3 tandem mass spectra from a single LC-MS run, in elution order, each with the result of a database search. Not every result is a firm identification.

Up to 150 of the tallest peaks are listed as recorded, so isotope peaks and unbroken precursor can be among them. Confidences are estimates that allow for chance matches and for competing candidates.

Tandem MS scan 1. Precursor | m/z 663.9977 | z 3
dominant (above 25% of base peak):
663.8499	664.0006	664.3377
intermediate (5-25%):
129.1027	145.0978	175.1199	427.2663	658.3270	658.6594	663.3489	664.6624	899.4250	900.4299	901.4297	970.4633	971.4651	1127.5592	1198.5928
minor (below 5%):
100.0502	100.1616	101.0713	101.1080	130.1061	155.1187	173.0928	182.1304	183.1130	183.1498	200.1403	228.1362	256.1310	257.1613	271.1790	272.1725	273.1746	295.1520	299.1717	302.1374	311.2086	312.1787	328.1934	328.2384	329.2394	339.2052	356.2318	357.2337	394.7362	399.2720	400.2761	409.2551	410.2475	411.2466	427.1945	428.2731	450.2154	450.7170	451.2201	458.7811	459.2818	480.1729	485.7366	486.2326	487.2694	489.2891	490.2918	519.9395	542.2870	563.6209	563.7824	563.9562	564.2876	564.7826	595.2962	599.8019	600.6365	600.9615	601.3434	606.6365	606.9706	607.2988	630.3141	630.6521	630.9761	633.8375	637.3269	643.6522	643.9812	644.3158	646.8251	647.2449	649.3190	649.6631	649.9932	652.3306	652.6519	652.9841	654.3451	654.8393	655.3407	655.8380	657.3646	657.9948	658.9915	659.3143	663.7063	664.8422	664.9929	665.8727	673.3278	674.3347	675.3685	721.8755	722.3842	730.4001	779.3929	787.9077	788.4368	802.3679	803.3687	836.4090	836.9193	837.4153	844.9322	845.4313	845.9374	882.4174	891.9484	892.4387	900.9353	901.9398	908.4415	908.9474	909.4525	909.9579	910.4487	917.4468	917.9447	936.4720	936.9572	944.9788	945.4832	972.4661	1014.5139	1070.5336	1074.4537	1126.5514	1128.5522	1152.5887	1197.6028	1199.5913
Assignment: TAENDEEREKLWSARR (confidence 0.99)
Share of listed intensity explained: 54%
Source protein: Glycolate oxidase (SAMN02745219_02946, A0A1M6KQQ4)
Residues: 309-324
Peak annotations:
101.1080 immonium K
145.0978 a2
173.0928 b2
175.1199 y1
302.1374 b3
394.7362 y6²⁺
458.7811 y7²⁺
459.2818 y7²⁺ 13C
489.2891 y4
490.2918 y4 13C
563.6209 y13³⁺
563.9562 y13³⁺ 13C
564.2876 y13³⁺ 13C2
601.3434 y9²⁺
606.6365 y14³⁺
606.9706 y14³⁺ 13C
630.3141 y15³⁺
630.6521 y15³⁺ 13C
649.3190 b11-H2O²⁺
657.3646 y5-H2O
657.9948 p-H2O³⁺
658.3270 p-NH3³⁺
658.6594 p-NH3³⁺ 13C
658.9915 p-NH3³⁺ 13C2
664.0006 p³⁺
664.3377 p³⁺ 13C
665.8727 y10²⁺
675.3685 y5
721.8755 y11-NH3²⁺
730.4001 y11²⁺
779.3929 y12-NH3²⁺
787.9077 y12²⁺
836.4090 y13-NH3²⁺
844.9322 y13²⁺
845.4313 y13²⁺ 13C
845.9374 y13²⁺ 13C2
899.4250 b15-H2O²⁺
900.4299 y14-H2O²⁺
900.9353 y14-H2O²⁺ 13C
908.4415 b15²⁺
908.9474 b15²⁺ 13C
909.4525 y14²⁺
909.9579 y14²⁺ 13C
936.4720 y15-NH3²⁺
944.9788 y15²⁺
945.4832 y15²⁺ 13C
1074.4537 b9
Likely also present: KAGVAPEMMVHR [z=2] - b2 200.1403, b3 257.1613, y2 312.1787, b4 356.2318, y3 411.2466, b5 427.2663, y4 542.2870, y5 673.3278, y8 970.4633, b10 1014.5139, y10 1126.5514

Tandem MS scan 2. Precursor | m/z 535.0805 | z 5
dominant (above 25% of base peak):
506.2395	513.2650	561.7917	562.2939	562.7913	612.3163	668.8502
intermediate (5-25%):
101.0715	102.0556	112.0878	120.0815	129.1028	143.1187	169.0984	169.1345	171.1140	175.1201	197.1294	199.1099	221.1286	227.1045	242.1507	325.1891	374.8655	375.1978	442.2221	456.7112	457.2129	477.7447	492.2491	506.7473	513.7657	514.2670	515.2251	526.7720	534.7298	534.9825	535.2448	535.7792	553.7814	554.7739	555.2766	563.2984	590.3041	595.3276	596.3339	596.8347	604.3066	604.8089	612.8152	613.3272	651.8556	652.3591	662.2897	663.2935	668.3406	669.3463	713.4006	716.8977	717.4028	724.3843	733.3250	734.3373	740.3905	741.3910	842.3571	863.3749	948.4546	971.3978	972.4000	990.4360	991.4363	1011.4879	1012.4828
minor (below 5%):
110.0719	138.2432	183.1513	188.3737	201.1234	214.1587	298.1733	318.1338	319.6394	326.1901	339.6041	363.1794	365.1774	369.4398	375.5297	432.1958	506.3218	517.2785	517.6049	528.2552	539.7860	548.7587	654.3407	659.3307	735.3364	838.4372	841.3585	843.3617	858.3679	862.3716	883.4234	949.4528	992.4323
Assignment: TFHNAFHGVPVQITPAMLDTYRR (confidence 0.99)
Share of listed intensity explained: 59%
Source protein: Trehalose synthase (ADP-glucose) (SAMN02745219_00154, A0A1M6AI09)
Residues: 78-100
Peak annotations:
101.0715 immonium Q
110.0719 immonium H
112.0878 immonium R-NH3
120.0815 immonium F
169.0984 PA internal
169.1345 VP-CO internal
171.1140 TP-CO internal
175.1201 y1
197.1294 VP internal
199.1099 TP internal
221.1286 a2
242.1507 QI internal
298.1733 y4²⁺
325.1891 PVQ internal
326.1901 PVQ internal 13C
374.8655 y9³⁺
375.1978 y9³⁺ 13C
375.5297 y9³⁺ 13C2
456.7112 b8²⁺
457.2129 b8²⁺ 13C
477.7447 y7²⁺
506.2395 b9²⁺
513.2650 y8²⁺
513.7657 y8²⁺ 13C
517.2785 b14³⁺
554.7739 b10²⁺
555.2766 b10²⁺ 13C
561.7917 y9²⁺
562.2939 y9²⁺ 13C
562.7913 y9²⁺ 13C2
563.2984 y9²⁺ 13C3
595.3276 y4
604.3066 b11²⁺
604.8089 b11²⁺ 13C
612.3163 y10²⁺
612.8152 y10²⁺ 13C
659.3307 b12-H2O²⁺
668.3406 b12²⁺
668.8502 y11²⁺
669.3463 y11²⁺ 13C
724.3843 y12-NH3²⁺
1011.4879 b9
1012.4828 b9 13C

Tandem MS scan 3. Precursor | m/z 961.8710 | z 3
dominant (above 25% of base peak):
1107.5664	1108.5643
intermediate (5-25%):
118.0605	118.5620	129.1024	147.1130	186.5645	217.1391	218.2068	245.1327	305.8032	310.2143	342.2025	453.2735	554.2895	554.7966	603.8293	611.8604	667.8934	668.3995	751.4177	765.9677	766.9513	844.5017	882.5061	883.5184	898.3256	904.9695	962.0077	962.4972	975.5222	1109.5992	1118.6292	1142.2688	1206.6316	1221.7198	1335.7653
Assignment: EVLVAEKIPLELLTEVPQMALTSGFR (confidence 0.60); alternatively anything else (confidence 0.40)
Peak annotations:
342.2025 b3
453.2735 IPLE internal
554.2895 y10²⁺
554.7966 y10²⁺ 13C
603.8293 y11²⁺
667.8934 b12²⁺
668.3995 b12²⁺ 13C
751.4177 y7
765.9677 b14-H2O²⁺
1107.5664 y10
1108.5643 y10 13C
1206.6316 y11
1221.7198 b11

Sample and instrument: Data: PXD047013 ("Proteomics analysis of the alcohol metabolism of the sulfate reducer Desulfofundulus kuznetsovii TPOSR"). The sample analysed here came from Desulfofundulus sp. TPOSR. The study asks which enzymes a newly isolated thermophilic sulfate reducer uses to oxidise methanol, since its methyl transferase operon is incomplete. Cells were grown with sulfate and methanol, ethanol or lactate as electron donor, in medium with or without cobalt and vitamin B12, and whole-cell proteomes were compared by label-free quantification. Experimental condition: strain: TPOSR (DSM 110707); genome: GCF_011393055.1; material: cells; treatment: lactate (20 mM) as electron donor; time: mid-exponential phase. The protease used was trypsin. Precursors were fragmented using HCD; instrument: Orbitrap Exploris 480.